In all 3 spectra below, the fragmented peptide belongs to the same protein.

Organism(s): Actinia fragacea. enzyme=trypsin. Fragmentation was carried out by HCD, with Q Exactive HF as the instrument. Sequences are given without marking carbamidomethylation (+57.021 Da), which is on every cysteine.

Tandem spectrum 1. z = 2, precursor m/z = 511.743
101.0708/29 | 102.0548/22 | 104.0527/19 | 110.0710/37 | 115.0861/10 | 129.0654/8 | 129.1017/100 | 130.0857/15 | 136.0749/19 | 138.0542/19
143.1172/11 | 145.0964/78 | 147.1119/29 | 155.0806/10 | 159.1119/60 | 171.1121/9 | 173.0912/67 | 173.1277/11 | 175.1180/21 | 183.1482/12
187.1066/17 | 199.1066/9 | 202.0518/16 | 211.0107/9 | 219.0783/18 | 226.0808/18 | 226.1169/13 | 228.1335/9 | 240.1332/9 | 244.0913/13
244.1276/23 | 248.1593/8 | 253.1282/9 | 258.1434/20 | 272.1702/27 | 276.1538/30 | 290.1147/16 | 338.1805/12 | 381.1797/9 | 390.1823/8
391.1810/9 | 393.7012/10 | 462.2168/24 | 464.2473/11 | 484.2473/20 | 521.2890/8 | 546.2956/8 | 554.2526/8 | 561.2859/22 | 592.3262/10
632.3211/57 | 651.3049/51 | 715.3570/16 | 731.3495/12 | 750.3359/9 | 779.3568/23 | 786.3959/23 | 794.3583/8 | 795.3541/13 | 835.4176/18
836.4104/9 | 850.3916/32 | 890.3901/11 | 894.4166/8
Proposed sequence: TAAM[Oxidation]AVADEK
Estimated probability: 0.99
Alternative assignments: none
Fragment assignments:
102.0548 imm. E
104.0527 imm. M
129.1017 y(1)-H2O
130.0857 y(1)-NH3
145.0964 a(2)
147.1119 y(1)
155.0806 b(2)-H2O
173.0912 b(2)
226.1169 b(3)-H2O
244.1276 b(3)
258.1434 y(2)-H2O
276.1538 y(2)
290.1147 int(AAM[Oxidation])
381.1797 y(7)-H2O(2+)
390.1823 y(7)(2+)
391.1810 y(3)
462.2168 y(4)
561.2859 y(5)
632.3211 y(6)
715.3570 y(7)-CH4SO
779.3568 y(7)
786.3959 y(8)-CH4SO
850.3916 y(8)

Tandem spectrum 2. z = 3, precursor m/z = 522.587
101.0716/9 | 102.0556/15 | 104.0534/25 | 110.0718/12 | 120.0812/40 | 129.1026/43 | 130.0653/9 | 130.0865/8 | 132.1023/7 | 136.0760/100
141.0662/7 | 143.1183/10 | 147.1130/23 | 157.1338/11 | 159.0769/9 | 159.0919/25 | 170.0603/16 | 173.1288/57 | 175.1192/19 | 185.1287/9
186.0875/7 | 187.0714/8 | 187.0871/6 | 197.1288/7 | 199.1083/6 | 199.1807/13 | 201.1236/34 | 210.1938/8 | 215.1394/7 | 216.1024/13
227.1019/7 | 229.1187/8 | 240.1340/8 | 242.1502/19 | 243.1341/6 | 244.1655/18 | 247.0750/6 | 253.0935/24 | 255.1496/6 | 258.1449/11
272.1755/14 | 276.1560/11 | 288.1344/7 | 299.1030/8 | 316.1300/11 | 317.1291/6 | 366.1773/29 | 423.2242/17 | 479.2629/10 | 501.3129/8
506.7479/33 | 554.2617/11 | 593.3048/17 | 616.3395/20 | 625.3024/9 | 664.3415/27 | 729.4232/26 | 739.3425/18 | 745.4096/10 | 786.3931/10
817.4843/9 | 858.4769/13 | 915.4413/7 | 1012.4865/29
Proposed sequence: DHLINAYNAMFEK
Estimated probability: 0.99
Alternative assignments: none
Fragment assignments:
102.0556 imm. E
104.0534 imm. M
110.0718 imm. H
120.0812 imm. F
129.1026 y(1)-H2O
130.0865 y(1)-NH3
136.0760 imm. Y
147.1130 y(1)
186.0875 int(NA)
240.1340 b(4)(2+)
253.0935 b(2)
258.1449 y(2)-H2O
276.1560 y(2)
317.1291 int(NAM)
366.1773 b(3)
423.2242 y(3)
479.2629 b(4)
506.7479 b(9)(2+)
554.2617 y(4)
593.3048 b(5)
625.3024 y(5)
664.3415 b(6)
739.3425 y(6)
1012.4865 b(9)

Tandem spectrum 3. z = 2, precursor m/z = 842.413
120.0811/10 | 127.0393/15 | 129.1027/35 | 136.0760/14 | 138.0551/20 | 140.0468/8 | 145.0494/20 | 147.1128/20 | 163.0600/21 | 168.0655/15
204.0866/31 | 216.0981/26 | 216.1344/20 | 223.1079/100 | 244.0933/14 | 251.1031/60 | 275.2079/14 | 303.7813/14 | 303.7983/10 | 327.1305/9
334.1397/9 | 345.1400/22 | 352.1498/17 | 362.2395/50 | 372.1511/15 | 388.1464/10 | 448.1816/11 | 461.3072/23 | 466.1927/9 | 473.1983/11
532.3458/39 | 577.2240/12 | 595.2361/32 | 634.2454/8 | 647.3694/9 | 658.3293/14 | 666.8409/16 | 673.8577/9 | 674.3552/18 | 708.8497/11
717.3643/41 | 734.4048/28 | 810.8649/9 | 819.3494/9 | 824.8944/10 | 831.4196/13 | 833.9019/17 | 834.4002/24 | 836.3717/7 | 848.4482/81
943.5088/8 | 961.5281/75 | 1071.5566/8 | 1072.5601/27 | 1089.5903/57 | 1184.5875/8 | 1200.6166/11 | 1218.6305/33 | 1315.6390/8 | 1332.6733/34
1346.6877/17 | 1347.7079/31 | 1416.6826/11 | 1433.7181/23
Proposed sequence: SYTNEQLNSDAVSKK
Estimated probability: 0.99
Alternative assignments: none
Fragment assignments:
129.1027 y(1)-H2O
136.0760 imm. Y
147.1128 y(1)
216.0981 int(TN)
216.1344 int(SK)
223.1079 a(2)
244.0933 int(NE)
251.1031 b(2)
275.2079 y(2)
327.1305 int(TNE-H2O)
334.1397 b(3)-H2O
345.1400 int(TNE)
352.1498 b(3)
362.2395 y(3)
372.1511 int(NEQ)
388.1464 int(NSDA)
448.1816 b(4)-H2O
461.3072 y(4)
466.1927 b(4)
473.1983 int(TNEQ)
532.3458 y(5)
577.2240 b(5)-H2O
595.2361 b(5)
647.3694 y(6)
658.3293 y(12)-NH3(2+)
666.8409 y(12)(2+)
708.8497 y(13)-NH3(2+)
717.3643 y(13)(2+)
734.4048 y(7)
819.3494 b(7)-NH3
831.4196 y(8)-NH3
833.9019 p-NH3(2+)
834.4002 p-NH3(2+) isotope
836.3717 b(7)
848.4482 y(8)
961.5281 y(9)
1072.5601 y(10)-NH3
1089.5903 y(10)
1200.6166 y(11)-H2O
1218.6305 y(11)
1315.6390 y(12)-NH3
1332.6733 y(12)
1416.6826 y(13)-NH3
1433.7181 y(13)

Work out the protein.
peptidylprolyl isomerase (LOC116303842, A0A6P8ISL5, Actinia tenebrosa).

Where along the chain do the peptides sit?
SYTNEQLNSDAVSKK (9-23), DHLINAYNAMFEK (57-69), TAAMAVADEK (92-101).

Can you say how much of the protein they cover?
38 of 235 residues covered (16%).